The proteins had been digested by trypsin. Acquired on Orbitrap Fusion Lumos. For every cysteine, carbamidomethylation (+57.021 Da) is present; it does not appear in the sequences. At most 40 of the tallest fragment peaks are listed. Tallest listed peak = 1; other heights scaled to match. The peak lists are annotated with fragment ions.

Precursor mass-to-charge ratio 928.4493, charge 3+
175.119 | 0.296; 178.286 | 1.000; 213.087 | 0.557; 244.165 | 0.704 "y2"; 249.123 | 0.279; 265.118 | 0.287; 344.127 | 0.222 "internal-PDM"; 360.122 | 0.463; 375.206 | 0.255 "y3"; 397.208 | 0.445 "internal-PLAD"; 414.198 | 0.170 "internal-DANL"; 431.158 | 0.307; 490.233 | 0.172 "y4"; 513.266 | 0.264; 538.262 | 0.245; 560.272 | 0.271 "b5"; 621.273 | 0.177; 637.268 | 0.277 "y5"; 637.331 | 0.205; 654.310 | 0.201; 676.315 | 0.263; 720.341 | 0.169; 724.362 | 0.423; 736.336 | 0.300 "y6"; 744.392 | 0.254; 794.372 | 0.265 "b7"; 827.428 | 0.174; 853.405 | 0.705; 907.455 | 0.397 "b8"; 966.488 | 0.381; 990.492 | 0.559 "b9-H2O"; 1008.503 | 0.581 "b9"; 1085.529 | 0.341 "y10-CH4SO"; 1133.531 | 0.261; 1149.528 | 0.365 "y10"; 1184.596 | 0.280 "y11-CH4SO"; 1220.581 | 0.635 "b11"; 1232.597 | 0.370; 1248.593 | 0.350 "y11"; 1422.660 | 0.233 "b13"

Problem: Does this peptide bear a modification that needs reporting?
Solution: Yes, it bears oxidation on M21.

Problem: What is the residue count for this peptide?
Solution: Its length is 25 residues.

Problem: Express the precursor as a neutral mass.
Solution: 2782.326 Da, obtained as 3 × (m/z − 1.00728).

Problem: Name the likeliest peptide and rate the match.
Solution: YPLADYALTPDMAIVDANLVM(ox)DMPK
Confidence: 98%

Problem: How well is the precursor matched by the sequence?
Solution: Against the calculated m/z of 928.4495, the error is -0.2 ppm.

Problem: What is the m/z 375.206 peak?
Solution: The peak at m/z 375.206 is the ion y3, which here means the last 3 residues (MPK), charge 1+.